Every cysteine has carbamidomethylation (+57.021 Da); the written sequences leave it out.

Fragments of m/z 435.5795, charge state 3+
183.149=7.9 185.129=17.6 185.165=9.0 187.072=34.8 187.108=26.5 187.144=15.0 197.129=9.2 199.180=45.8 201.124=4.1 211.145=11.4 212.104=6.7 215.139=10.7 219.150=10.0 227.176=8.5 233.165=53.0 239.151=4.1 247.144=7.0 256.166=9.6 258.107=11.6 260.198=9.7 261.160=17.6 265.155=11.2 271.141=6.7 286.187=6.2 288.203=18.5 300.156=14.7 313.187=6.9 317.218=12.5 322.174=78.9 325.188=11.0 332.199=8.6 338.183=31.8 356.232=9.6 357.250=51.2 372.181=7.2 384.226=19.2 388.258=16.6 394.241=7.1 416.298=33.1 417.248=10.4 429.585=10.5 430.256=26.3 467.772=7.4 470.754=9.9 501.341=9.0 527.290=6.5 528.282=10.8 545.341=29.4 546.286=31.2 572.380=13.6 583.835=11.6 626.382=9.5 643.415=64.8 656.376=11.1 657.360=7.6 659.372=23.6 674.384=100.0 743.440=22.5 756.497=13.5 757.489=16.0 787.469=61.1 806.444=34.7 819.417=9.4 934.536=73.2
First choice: ADAIFIEELRK
Match confidence: very strong, 99%
Mods: none
Chemical formula: C59H97N15O18
Intensity explained: 32%
Cleavages seen: 7 of 10
Precursor neutral mass: 1303.717 Da
Order not shown by the fragments: A1-D2, L9-K11
Fragment annotation: {"416.298": "y3", "545.341": "y4", "674.384": "y5", "787.469": "y6", "394.241": "y6²⁺", "934.536": "y7", "467.772": "y7²⁺", "187.072": "b2", "258.107": "b3", "286.187": "y2-NH3", "656.376": "y5-H2O", "657.360": "y5-NH3", "300.156": "DAI internal", "332.199": "AIF internal", "528.282": "EELR internal"}

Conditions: Proteins were cut into peptides with trypsin. Instrument = Q Exactive; fragmentation = HCD.